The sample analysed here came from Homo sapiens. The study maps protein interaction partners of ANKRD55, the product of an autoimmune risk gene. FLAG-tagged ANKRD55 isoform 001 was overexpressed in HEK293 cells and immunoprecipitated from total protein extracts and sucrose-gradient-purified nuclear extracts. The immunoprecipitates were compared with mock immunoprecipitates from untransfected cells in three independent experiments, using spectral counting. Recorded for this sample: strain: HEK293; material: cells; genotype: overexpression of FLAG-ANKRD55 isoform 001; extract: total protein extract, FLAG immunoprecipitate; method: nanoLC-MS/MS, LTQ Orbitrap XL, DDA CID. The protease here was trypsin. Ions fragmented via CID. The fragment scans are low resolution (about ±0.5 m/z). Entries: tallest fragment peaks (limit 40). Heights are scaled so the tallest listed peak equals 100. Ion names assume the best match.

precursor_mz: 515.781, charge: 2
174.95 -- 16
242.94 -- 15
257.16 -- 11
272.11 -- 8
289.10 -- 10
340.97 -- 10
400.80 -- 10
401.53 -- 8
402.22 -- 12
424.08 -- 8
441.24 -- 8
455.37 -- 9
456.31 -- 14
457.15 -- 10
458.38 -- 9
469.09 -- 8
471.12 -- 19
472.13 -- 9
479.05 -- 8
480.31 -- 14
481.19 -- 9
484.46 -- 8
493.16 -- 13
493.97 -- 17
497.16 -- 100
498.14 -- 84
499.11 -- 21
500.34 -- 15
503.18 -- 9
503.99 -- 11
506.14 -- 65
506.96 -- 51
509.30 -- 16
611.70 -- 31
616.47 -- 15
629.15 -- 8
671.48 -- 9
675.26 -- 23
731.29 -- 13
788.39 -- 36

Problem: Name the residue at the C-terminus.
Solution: R, that is, arginine.

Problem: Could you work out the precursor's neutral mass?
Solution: 1029.547 Da, obtained as 2 × (m/z − 1.00728).

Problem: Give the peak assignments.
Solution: {"y1+": 174.95, "y3+": 402.22, "y6+": 788.39, "b2+": 242.94, "b5+": 629.15}

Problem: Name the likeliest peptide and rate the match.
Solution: LEEKENIR (prob. 0.90)

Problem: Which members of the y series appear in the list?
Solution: y1, y3 and y6.

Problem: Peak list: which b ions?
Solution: b2 and b5.

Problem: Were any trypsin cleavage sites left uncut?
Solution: 1 missed, following K4.

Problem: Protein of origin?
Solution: Alpha-protein kinase 2 (ALPK2, Q86TB3), residues 1742 to 1749.